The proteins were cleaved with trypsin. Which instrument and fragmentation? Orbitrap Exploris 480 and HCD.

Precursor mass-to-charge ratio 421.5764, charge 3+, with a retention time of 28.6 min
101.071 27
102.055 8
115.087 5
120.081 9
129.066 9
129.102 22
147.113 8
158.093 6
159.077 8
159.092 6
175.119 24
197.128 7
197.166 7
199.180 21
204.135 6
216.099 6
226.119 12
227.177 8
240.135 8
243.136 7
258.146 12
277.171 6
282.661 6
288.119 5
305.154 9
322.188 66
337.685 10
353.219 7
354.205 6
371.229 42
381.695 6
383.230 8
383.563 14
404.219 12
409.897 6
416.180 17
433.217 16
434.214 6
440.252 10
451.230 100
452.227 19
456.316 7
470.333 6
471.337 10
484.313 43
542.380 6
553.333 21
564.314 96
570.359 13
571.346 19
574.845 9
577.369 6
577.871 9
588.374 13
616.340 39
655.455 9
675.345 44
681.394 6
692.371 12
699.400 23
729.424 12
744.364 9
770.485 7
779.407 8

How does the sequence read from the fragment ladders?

The precursor at m/z 421.5764, charge 3+, has a neutral mass of 1261.707 Da.

The y ladder begins at 19.018 (water plus a proton) and is read from the C-terminus:
y1 175.119: +156.101 = R
y2 322.188: +147.069 = F
y3 451.230: +129.042 = E
y4 564.314: +113.084 = L/I
y5 692.371: +128.057 = Q
y6 779.407: +87.036 = S
From the final y ion to the full peptide (MH+): 483.31 = a stretch that the mass alone does not identify

Beginning at a proton (1.007), read the b ions from the N-terminus:
b2 258.146: +257.139 = a mass that would fit E + K, or R + T
b3 371.229: +113.083 = L/I
b4 484.313: +113.084 = L/I
b5 571.346: +87.033 = S
b6 699.400: +128.054 = Q

Putting the steps together: {257.139}LLSQLEFR. This is not a full sequence. Leu and Ile weigh the same, so both are written L.

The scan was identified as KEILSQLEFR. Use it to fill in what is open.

The gap of 257.139 is KE, calculated 257.138.
Its calculated mass is 1261.703 Da, and the precursor gives 1261.707.

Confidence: 99%
Peak identities: y1 +R (175.12), y2 +F (322.19), y3 +E (451.23), y3 2+ (226.12), y4 +L (564.31), y4 2+ (282.66), y5 +Q (692.37), y6 +S (779.41), b2 +KE (258.15), b3 +I (371.23), b4 +L (484.31), b5 +S (571.35), b6 +Q (699.40), y1-NH3 (158.09), y3-H2O (433.22), y5-NH3 (675.35), y5-H2O 2+ (337.69), y6-NH3 2+ (381.70), b2-H2O (240.14), b3-H2O (353.22), b3-NH3 (354.21), b5-H2O (553.33), b5-H2O 2+ (277.17), b6-H2O (681.39), a4 (456.32), internal-IL-CO (199.18), internal-SQ (216.10), internal-IL (227.18), internal-EI (243.14), imm Q (101.07), imm E (102.06), imm F (120.08)